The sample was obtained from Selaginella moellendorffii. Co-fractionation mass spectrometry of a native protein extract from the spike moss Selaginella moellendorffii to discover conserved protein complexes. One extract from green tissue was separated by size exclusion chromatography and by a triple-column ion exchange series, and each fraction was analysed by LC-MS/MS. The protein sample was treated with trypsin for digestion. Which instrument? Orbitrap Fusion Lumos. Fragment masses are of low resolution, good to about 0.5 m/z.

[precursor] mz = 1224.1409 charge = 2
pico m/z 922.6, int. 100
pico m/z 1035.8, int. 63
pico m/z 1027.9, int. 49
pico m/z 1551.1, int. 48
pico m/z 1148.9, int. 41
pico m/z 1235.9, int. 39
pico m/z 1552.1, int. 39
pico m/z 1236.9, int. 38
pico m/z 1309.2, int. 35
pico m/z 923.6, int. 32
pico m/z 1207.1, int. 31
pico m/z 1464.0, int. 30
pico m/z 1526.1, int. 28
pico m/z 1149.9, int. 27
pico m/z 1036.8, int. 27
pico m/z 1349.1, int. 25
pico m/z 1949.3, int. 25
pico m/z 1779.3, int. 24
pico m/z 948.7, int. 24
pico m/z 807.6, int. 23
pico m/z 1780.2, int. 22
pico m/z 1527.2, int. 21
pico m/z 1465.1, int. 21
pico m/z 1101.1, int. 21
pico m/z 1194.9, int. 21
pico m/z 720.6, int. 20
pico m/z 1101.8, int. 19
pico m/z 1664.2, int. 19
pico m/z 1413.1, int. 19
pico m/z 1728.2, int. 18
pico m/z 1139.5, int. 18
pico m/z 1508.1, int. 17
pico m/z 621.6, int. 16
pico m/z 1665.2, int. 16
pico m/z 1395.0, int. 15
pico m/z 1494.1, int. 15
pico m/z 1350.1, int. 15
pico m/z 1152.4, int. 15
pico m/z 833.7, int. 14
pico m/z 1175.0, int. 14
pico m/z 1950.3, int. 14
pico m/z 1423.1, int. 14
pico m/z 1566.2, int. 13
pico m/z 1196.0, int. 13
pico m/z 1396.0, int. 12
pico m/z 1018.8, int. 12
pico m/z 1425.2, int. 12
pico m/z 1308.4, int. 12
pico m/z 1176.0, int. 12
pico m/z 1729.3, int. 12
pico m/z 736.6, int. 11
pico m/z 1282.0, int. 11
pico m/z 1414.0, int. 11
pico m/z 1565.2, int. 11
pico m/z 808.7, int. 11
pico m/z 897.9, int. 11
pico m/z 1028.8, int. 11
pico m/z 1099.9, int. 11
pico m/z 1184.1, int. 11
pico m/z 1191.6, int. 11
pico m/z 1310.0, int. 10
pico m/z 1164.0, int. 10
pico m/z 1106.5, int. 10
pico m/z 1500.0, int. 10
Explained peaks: 621.6: y5, 736.6: y6, 807.6: y7, 922.6: y8, 1035.8: y9, 1148.9: y10, 1235.9: y11, 1349.1: y12, 1464.0: y13, 1551.1: y14, 1664.2: y15, 1779.3: y16, 1949.3: y18, 1139.5: y21++, 1175.0: y22++, 897.9: b9, 1099.9: b11, 1413.1: b14, 1526.1: b15, 1018.8: y9-NH3, 1194.9: b12-H2O, 1282.0: b13-H2O, 1395.0: b14-H2O, 1508.1: b15-H2O, 808.7: y7 M+1, 923.6: y8 M+1, 1036.8: y9 M+1, 1149.9: y10 M+1, 1196.0: b12-H2O M+1, 1236.9: y11 M+1, 1350.1: y12 M+1, 1414.0: b14 M+1, 1465.1: y13 M+1, 1527.2: b15 M+1, 1552.1: y14 M+1, 1665.2: y15 M+1, 1780.2: y16 M+1, 1950.3: y18 M+1
Proposed peptide: VASQLGLDLSDLSLIDADVEAFR
Estimated confidence: 0.99
Mods: none
Theoretical neutral mass: 2446.2591 Da
Intensity explained: 69%
Cleavages seen: 15 of 22
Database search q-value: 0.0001
Precursor neutral mass: 2446.267 Da
Order taken from the database: S3-L5, G6-L7, V19-R23